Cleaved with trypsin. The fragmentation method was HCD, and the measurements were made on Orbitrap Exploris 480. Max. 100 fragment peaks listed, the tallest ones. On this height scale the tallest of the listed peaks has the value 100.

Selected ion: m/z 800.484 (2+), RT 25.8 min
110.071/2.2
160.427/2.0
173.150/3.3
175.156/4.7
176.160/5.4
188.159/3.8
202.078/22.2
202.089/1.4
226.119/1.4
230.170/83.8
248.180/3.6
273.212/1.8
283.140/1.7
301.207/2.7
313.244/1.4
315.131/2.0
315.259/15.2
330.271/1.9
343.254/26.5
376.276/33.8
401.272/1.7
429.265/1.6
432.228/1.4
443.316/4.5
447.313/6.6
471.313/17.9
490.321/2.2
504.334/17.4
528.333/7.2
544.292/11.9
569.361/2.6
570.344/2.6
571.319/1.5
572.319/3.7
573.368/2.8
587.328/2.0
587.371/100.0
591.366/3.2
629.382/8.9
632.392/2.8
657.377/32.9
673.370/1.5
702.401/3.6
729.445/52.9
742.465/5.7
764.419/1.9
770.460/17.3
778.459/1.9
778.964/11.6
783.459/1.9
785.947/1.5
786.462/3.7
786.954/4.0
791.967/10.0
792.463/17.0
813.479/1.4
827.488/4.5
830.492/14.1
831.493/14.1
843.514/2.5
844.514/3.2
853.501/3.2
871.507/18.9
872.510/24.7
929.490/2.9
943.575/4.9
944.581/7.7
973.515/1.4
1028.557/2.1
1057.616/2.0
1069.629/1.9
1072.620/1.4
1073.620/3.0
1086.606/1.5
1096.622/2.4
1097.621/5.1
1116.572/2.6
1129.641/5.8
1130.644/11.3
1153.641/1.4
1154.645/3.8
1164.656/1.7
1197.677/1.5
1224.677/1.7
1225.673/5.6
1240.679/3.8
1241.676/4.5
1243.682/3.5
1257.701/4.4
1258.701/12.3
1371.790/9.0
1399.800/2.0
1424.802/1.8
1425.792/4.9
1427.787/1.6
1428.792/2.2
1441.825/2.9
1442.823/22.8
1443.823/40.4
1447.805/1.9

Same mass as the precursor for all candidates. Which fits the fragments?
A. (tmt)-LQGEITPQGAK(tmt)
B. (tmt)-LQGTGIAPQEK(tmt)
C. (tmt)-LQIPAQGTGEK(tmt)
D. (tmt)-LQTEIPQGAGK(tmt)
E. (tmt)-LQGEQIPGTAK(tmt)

(tmt)-LQGEITPQGAK(tmt), candidate A.

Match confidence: very likely, 90%
Fragment annotation: {"230.170": "tag ion", "283.140": "internal-PQG", "315.131": "internal-QGE", "315.259": "a1", "343.254": "b1", "376.276": "y1", "443.316": "a2", "447.313": "y2", "471.313": "b2", "504.334": "y3", "528.333": "b3", "629.382": "a4", "632.392": "y4", "657.377": "b4", "729.445": "y5", "742.465": "a5", "770.460": "b5", "791.967": "prec-NH3^2+", "792.463": "prec-NH3^2+ iso1", "830.492": "y6", "831.493": "y6 iso1", "843.514": "a6", "853.501": "b6-H2O", "871.507": "b6", "943.575": "y7", "1072.620": "y8", "1096.622": "b8", "1129.641": "y9", "1153.641": "b9", "1224.677": "b10", "1240.679": "y10-NH3", "1241.676": "y10-NH3 iso1", "1257.701": "y10"}